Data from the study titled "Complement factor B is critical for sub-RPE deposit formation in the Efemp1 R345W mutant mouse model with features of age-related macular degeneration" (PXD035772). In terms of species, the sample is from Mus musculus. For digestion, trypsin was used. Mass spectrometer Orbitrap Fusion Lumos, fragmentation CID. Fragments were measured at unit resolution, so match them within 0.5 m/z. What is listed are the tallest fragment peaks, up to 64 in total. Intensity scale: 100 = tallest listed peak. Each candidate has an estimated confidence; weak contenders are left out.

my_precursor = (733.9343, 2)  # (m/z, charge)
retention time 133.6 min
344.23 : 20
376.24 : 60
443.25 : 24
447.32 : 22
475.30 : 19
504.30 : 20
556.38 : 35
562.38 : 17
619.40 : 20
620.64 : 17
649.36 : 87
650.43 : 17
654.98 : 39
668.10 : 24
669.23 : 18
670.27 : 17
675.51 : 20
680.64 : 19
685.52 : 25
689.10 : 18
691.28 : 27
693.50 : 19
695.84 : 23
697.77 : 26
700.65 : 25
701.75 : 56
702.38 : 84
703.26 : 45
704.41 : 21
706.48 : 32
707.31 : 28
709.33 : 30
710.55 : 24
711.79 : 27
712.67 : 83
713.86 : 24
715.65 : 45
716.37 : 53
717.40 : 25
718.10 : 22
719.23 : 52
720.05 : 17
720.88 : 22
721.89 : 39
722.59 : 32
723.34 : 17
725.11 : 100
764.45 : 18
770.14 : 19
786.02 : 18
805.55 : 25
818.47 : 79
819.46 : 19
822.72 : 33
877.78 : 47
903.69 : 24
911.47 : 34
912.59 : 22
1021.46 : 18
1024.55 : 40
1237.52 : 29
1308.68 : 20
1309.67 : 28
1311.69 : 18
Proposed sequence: [TMT6plex]-NVLFDSSVK[TMT6plex]
Conf.: 99%
Elemental formula: C61[13C]8H113N13[15N]2O19
Monoisotopic mass: 1465.8546 Da
Share of listed intensity explained: 29%
Source protein: Folliculin-interacting protein 1 (Fnip1, Q68FD7)
Residues: 56-64
Protein's organism: Mus musculus
Measured neutral mass: 1465.854 Da
Assignments:
b1	344.23
y1	376.24
b2	443.25
y2	475.30
b3	556.38
y3	562.38
y4	649.36
y4 M+1	650.43
parent-H2O++	725.11
y5	764.45
b5	818.47
b5 M+1	819.46
y6	911.47
y6 M+1	912.59
y7	1024.55